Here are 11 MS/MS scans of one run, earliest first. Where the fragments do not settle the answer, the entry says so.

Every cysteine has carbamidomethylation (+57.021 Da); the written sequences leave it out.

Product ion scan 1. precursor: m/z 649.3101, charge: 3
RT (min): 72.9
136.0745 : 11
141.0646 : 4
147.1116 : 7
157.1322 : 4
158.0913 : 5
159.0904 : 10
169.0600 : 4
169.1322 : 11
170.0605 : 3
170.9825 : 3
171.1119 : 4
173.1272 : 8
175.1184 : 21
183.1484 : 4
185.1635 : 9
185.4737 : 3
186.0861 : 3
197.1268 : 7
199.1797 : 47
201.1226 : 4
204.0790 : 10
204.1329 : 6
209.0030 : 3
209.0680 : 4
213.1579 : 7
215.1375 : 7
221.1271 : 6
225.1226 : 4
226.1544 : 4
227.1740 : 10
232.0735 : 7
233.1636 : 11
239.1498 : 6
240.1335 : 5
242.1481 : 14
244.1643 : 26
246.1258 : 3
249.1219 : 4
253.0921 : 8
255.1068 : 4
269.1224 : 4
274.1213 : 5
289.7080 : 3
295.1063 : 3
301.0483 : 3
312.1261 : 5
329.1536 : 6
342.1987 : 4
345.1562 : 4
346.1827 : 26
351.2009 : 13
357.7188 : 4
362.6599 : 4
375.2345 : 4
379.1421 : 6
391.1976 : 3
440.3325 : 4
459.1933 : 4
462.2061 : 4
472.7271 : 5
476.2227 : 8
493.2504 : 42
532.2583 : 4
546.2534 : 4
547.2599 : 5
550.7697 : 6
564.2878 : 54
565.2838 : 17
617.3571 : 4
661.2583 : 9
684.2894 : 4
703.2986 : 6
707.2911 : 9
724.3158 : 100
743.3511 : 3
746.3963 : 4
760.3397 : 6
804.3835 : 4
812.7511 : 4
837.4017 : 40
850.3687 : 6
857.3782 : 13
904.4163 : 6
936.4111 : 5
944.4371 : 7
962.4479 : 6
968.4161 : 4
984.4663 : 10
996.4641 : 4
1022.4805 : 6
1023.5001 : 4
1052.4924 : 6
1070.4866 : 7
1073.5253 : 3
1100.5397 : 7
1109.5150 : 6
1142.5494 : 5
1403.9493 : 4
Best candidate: IQKFDGN[Deamidated]GTFLCAFGNR (probable, 90%)
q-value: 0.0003; Stretches of unproven order: I1-Q2, K3-N7, G8-T9, G15-N16
Ion assignments:
  724.32 y6
  564.29 y5
  493.25 y4
  837.40 y7
  346.18 y3
  175.12 y1
  242.15 b2
  984.47 y8
  204.08 internal CA-CO
  707.29 y6-NH3
  476.22 y4-NH3
  232.07 internal CA
  944.44 b9-H2O
  1109.52 b10
  221.13 internal TF-CO
  329.15 y3-NH3
  379.14 internal CAF
  962.45 b9
  274.12 internal LC
  1142.55 y10
  158.09 y1-NH3
  472.73 b9-H2O++
  547.26 y5-NH3
  225.12 b2-NH3
  362.66 y6++
  345.16 internal LCA
  804.38 b7
  249.12 internal TF
  546.25 b10-H2O++
  246.13 internal LC-CO
  391.20 internal KFD

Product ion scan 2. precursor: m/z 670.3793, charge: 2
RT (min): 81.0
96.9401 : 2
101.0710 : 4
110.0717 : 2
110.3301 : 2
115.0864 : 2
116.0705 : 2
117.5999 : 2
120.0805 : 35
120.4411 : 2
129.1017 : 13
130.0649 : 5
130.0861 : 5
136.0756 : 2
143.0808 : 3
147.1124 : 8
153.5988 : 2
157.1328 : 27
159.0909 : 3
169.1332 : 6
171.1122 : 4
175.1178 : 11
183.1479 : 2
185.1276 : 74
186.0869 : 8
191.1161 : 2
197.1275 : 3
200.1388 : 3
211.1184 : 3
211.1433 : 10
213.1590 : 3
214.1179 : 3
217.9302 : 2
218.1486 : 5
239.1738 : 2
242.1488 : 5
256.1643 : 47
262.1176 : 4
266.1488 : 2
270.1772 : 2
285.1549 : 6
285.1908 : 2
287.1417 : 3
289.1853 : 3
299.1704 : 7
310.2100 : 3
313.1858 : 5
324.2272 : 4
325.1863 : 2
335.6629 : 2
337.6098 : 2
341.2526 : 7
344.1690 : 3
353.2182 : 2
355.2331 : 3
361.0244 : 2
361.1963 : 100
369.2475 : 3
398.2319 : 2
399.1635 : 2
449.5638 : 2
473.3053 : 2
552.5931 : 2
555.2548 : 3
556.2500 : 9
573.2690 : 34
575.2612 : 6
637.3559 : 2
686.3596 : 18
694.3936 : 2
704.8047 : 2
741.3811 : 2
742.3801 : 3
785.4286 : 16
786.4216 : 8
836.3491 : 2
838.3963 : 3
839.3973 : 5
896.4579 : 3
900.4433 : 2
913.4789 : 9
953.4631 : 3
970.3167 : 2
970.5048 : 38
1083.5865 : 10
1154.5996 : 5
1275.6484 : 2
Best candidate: LAALGQVLPDWR with an M+1 precursor (confident, 99%)
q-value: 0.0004; Stretches of unproven order: L1-A2, P9-D10
Ion assignments:
  361.20 y2
  185.13 b2
  256.16 b3
  970.50 y8
  573.27 y4
  157.13 a2
  686.36 y5
  785.43 y6
  175.12 y1
  211.14 internal LP
  1083.59 y9
  556.25 y4-NH3
  913.48 y7
  186.09 internal GQ
  299.17 internal LGQ
  341.25 a4
  285.15 internal GQV
  242.15 internal ALG
  313.19 internal AALG
  101.07 imm(Q)
  171.11 internal LG
  344.17 y2-NH3
  369.25 b4
  310.21 internal VLP
  159.09 imm(W)
  143.08 internal AA
  896.46 y7-NH3
  213.16 internal VL
  115.09 internal AA-CO
  399.16 internal PDW
  183.15 internal LP-CO

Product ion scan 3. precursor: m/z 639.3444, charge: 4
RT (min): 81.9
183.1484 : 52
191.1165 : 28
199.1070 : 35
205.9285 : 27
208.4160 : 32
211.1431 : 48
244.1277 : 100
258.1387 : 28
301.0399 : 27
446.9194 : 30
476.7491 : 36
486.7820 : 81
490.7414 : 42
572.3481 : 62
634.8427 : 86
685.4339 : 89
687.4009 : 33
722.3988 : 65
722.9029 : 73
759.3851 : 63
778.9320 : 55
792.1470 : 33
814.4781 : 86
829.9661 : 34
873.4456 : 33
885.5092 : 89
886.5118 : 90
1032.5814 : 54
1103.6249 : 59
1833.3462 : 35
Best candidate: RGIVMSDHTLGSIVDQSIAELRR with an M+1 precursor (possible, 60%)
Ion assignments:
  634.84 parent-NH3++++
  486.78 y8++
  722.90 y13++ isotope
  722.40 y13++
  759.39 b7
  778.93 y14++
  490.74 b9-NH3++

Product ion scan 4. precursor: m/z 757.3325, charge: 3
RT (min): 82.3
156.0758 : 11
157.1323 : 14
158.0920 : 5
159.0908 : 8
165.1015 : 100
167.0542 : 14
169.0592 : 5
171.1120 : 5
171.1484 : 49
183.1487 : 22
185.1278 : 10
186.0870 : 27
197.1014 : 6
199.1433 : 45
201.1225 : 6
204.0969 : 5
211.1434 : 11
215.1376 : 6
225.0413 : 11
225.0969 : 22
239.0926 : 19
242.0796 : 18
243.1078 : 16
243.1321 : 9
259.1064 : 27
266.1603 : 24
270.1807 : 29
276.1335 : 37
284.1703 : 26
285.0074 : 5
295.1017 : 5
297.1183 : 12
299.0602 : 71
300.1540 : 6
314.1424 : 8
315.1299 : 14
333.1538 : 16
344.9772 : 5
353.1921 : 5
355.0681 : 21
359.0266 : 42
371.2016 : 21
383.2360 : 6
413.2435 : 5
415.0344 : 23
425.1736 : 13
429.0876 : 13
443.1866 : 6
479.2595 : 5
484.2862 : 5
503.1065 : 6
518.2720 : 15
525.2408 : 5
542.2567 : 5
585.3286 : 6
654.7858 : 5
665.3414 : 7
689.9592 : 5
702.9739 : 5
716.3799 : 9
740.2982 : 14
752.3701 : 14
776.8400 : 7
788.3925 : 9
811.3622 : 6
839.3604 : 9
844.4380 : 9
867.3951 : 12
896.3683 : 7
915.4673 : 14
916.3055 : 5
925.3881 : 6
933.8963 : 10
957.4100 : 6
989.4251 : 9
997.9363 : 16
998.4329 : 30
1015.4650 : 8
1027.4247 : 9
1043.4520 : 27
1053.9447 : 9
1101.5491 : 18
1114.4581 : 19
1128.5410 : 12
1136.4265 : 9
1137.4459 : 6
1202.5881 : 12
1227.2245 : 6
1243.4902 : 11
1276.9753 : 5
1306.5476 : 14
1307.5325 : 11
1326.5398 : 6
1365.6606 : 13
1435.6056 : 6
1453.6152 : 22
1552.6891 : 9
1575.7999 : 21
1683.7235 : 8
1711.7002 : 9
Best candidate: no confident match

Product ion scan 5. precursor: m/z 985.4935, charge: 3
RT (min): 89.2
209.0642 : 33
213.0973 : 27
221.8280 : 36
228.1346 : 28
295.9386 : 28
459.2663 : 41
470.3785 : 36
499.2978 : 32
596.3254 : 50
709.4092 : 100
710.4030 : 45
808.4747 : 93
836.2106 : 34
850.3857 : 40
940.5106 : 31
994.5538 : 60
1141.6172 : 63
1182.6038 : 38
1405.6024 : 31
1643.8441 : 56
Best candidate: APDLREPATQTMSDGELFWVIHNGIR with an M+1 precursor (probable, 90%)
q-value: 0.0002; Stretches of unproven order: A1-E16, N23-R26
Ion assignments:
  709.41 y6
  808.47 y7
  1141.62 y9
  994.55 y8
  596.33 y5
  459.27 y4
  850.39 b16++

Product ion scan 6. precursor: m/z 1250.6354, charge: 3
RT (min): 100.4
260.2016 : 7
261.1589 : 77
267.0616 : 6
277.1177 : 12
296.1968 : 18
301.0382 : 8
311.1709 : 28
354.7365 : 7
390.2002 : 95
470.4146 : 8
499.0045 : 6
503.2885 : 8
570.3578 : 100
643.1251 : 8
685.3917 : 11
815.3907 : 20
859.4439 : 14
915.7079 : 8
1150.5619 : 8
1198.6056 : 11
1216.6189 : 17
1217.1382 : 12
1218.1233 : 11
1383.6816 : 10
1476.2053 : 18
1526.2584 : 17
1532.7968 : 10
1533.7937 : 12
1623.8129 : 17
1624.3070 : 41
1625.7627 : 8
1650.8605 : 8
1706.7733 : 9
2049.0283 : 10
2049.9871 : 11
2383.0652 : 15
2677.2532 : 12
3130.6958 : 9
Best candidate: IFELPVVGEFADGVARPLSSPASGTTYQSSDPNVIK with an M+1 precursor (probable, 90%)
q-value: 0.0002; Stretches of unproven order: I1-F2, P5-V7, G8-D12, G13-R16, P17-T26, Y27-Q28, P32-V34, I35-K36
Ion assignments:
  570.36 y5
  390.20 b3
  261.16 b2
  1624.31 y32++ isotope
  311.17 internal PNV
  1476.21 y29++
  296.20 internal PVV
  1623.81 y32++
  1216.62 y24++
  859.44 y8
  277.12 internal FE
  685.39 y6
  2049.03 y20
  1532.80 b30++
  1150.56 y10
  503.29 b4
  260.20 y2

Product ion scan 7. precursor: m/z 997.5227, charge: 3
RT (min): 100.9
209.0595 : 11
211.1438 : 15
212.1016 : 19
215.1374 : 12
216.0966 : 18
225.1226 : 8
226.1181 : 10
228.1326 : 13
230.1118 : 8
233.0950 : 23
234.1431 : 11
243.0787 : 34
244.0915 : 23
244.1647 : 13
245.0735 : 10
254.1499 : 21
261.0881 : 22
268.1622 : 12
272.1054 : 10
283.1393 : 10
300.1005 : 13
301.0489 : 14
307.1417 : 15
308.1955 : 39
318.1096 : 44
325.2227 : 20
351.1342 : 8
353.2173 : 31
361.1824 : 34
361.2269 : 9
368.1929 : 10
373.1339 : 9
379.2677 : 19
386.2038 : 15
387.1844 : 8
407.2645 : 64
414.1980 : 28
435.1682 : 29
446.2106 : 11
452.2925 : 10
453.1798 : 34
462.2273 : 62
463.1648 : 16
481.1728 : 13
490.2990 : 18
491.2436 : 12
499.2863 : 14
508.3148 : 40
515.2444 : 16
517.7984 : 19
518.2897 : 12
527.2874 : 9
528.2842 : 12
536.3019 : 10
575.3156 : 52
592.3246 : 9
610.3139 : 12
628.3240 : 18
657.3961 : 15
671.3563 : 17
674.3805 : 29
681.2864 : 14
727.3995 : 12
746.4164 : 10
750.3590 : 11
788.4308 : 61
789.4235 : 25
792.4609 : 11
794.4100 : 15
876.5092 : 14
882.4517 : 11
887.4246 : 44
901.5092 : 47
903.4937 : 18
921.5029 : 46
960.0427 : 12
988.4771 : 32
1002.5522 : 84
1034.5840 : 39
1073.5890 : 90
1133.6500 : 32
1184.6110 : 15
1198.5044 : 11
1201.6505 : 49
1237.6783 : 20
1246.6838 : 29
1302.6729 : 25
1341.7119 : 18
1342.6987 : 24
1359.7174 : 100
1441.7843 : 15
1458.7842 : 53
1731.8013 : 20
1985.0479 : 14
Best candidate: EMGYPPLVTP[Oxidation]TSQIVGTQATLNVLTGER with an M+2 precursor (probable, 85%)
Stretches of unproven order: E1-M2, P5-V8, P10-I14, G16-T17, G26-R28
Ion assignments:
  1359.72 y13
  1073.59 y10
  1002.55 y9
  407.26 internal PPLV
  462.23 y4
  788.43 y7
  1458.78 y14
  575.32 y5
  1201.65 y11
  901.51 y8
  887.42 b8
  318.11 b3
  308.20 internal PPL
  361.18 y3
  243.08 b2-H2O
  453.18 a4
  988.48 b9
  674.38 y6
  1342.70 y13-NH3
  233.10 a2
  261.09 b2
  212.10 internal TQ-H2O
  1341.71 y13-H2O
  216.10 internal SQ
  671.36 y13-H2O++
  463.16 b4-H2O
  1184.61 y11-NH3
  211.14 internal PL
  386.20 y7-NH3++
  481.17 b4
  300.10 b3-H2O
  228.13 internal LN
  215.14 internal TL
  592.32 y11-H2O++
  230.11 internal TQ

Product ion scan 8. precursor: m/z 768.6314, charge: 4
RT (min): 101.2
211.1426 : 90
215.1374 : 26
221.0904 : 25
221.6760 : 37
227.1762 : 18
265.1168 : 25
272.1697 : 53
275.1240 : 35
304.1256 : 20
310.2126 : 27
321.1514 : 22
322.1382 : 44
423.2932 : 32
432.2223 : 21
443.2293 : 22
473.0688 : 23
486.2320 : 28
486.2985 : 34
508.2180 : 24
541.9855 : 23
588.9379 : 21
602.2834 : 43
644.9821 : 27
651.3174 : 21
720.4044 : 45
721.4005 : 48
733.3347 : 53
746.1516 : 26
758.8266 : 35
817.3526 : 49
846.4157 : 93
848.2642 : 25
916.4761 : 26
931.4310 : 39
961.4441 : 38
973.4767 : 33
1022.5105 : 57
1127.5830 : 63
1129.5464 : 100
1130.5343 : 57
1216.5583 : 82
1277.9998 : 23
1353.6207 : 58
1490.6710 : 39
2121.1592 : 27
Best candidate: FGYTGYQPIVLLVEHHSPADLMTYYR with an M+1 precursor (probable, 90%)
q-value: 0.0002; Stretches of unproven order: F1-Q7, P8-I9, V10-E14, P18-A19, T23-R26
Ion assignments:
  1129.55 y9
  846.42 y6
  211.14 internal PI
  1216.56 y10
  1127.58 y19++
  1353.62 y11
  1022.51 y17++
  733.33 y5
  817.35 b7
  322.14 internal GYT
  602.28 y4
  1490.67 y12
  961.44 y7
  275.12 internal HH
  423.29 internal PIVL
  310.21 internal PIV
  265.12 internal YT
  221.09 internal GY
  508.22 b5-H2O
  321.15 y2-NH3
  304.13 internal GYT-H2O
  227.18 internal LL

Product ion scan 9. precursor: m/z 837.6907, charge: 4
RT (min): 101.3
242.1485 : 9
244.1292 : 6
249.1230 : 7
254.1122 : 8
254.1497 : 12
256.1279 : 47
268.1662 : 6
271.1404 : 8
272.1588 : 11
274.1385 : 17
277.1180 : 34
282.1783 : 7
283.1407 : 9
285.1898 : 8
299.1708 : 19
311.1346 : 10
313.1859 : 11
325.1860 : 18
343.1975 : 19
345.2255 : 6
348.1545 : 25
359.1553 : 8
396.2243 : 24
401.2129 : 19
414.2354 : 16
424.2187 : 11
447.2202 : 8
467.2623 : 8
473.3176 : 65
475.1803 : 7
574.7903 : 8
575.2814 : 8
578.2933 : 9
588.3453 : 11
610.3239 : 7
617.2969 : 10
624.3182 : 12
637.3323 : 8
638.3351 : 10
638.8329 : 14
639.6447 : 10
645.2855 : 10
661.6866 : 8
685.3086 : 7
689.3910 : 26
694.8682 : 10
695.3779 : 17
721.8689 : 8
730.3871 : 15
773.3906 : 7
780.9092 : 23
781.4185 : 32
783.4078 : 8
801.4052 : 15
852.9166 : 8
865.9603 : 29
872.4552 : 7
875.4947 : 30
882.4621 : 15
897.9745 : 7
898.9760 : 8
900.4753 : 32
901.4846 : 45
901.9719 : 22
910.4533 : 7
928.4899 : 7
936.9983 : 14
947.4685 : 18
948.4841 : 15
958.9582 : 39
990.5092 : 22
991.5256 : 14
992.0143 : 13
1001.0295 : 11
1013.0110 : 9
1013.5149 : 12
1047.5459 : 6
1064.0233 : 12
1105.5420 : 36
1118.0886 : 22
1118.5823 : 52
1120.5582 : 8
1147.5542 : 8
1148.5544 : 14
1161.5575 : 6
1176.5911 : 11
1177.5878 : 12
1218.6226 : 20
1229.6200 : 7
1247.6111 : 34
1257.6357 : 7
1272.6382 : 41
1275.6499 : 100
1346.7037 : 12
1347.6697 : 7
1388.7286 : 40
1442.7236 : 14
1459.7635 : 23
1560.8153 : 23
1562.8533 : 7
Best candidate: VKSNLDSGVFEAVQAAGITALGLDDSVTDGIRK with an M+1 precursor (confident, 99%)
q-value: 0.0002; Stretches of unproven order: V1-G8, G17-I18, S26-V27, G30-K33
Ion assignments:
  1275.65 y12
  473.32 y4
  901.48 y18++
  1388.73 y13
  1105.54 y10
  1247.61 b12
  277.12 internal FE
  900.48 b9
  875.49 y8
  865.96 y17++
  689.39 y6
  348.15 internal FEA
  1560.82 y15
  780.91 y15++
  1459.76 y14
  990.51 y9
  1218.62 y11
  343.20 internal AGIT
  401.21 b8++
  299.17 internal AVQ
  882.46 b9-H2O
  730.39 y14++
  801.41 b8
  937.00 y19++
  1442.72 y14-NH3
  638.83 y12++ isotope
  992.01 y20-H2O++
  254.15 internal GIT-H2O
  624.32 b12++
  1177.59 b11 isotope
  1346.70 b13
  588.35 y5
  1176.59 b11
  313.19 internal AAGI
  272.16 internal GIT
  1001.03 y20++
  638.34 y12++
  694.87 y13++
  242.15 internal AGI
  783.41 b8-H2O
  271.14 internal QAA
  359.16 internal DSGV
  721.87 y14-NH3++
  447.22 internal VFEA
  1257.64 y12-H2O
  1229.62 b12-H2O
  773.39 b15++
  928.49 y19-NH3++
  249.12 internal FE-CO
  1047.55 b10
  244.13 internal SGV

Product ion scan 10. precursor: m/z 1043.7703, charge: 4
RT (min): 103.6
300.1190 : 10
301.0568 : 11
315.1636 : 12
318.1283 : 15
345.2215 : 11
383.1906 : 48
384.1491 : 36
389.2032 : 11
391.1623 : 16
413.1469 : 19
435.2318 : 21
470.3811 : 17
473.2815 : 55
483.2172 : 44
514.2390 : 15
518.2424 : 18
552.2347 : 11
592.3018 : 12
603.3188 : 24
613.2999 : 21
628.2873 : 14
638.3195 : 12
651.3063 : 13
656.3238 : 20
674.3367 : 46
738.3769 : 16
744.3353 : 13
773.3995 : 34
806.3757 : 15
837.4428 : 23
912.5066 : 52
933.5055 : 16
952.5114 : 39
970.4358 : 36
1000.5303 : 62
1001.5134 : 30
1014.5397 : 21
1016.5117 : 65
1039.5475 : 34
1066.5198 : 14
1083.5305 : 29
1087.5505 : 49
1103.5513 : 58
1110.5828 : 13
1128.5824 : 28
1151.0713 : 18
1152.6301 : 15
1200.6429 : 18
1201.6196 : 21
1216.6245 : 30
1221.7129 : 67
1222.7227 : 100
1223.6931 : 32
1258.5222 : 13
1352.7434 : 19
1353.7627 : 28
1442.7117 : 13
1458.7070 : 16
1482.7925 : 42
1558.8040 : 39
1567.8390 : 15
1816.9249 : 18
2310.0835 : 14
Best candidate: TTDVTGVVQLNPGVEMVMPGDNVSVTAELISPIAM[Oxidation]DQGLR with an M+2 precursor (likely, 75%); else TTDVTGVVQLNPGVEMVMPGDN[Deamidated]VSVTAELISPIAM[Oxidation]DQGLR with an M+1 precursor (unlikely, 15%)
Either deamidation, or the instrument picked a heavier isotope.
Ion assignments for the first candidate:
  1016.51 y9
  1103.55 y10
  473.28 y4
  383.19 internal PGVE
  674.34 b7
  483.22 internal PGDNV
  952.51 y9-CH4SO
  384.15 internal PGDN
  1039.55 y10-CH4SO
  773.40 b8
  1216.62 y11
  1128.58 b11
  613.30 internal PGVEMV
  1014.54 b10
  656.32 b7-H2O
  518.24 b5
  1816.92 y17
  318.13 b3
  806.38 y7
  1152.63 y11-CH4SO
  1110.58 b11-H2O
  345.22 y3
  300.12 b3-H2O

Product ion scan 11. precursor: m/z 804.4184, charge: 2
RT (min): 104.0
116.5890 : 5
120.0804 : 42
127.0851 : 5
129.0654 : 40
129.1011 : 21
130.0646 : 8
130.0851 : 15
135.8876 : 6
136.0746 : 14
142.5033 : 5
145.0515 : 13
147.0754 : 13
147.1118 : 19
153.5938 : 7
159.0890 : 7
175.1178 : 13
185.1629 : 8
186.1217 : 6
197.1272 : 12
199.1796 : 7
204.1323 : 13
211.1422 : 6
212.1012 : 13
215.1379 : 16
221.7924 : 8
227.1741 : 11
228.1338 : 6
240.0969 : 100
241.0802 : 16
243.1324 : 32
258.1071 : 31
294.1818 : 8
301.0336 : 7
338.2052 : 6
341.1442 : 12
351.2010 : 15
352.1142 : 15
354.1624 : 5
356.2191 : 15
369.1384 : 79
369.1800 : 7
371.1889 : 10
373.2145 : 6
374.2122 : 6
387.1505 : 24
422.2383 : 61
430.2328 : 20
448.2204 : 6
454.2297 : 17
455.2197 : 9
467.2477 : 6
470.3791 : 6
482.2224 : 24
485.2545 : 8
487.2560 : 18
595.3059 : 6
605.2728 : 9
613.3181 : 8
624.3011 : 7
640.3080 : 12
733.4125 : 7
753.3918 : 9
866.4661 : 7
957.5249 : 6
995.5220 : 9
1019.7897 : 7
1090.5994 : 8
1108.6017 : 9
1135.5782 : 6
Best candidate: EQEILELIW[Dioxidation]AGFK (probable, 90%)
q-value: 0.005; Stretches of unproven order: E1-Q2
Ion assignments:
  240.10 b2-H2O
  369.14 b3-H2O
  422.24 y4
  120.08 imm(F)
  129.07 internal AG
  243.13 internal EI
  258.11 b2
  482.22 b4-H2O
  387.15 b3
  129.10 y1-H2O
  147.11 y1
  215.14 internal EI-CO
  241.08 b2-NH3
  351.20 y3
  130.09 y1-NH3
  356.22 internal EIL
  640.31 y5
  227.17 internal IL
  371.19 internal QEI
  1108.60 y9
  995.52 y8
  753.39 y6
  1090.60 y9-H2O
  613.32 b5
  294.18 y2
  199.18 internal IL-CO
  866.47 y7
  159.09 imm(W)
  595.31 b5-H2O
  338.21 internal EIL-H2O

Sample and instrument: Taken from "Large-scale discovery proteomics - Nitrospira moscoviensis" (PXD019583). Sample organism: Nitrospira moscoviensis. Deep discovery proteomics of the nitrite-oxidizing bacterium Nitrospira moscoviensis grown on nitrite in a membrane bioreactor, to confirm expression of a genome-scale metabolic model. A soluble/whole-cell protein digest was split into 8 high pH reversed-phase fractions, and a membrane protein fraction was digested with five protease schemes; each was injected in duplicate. Sample details: run type: fraction series; strain: M-1; genome: NZ_CP011801.1; material: cells; medium: NOB mineral salts medium with nitrite; setting: membrane bioreactor, steady state; extract: soluble protein fraction, high pH reversed-phase fractionated; fraction: high pH fraction 7. The sample was digested using trypsin. MS instrument: Q Exactive.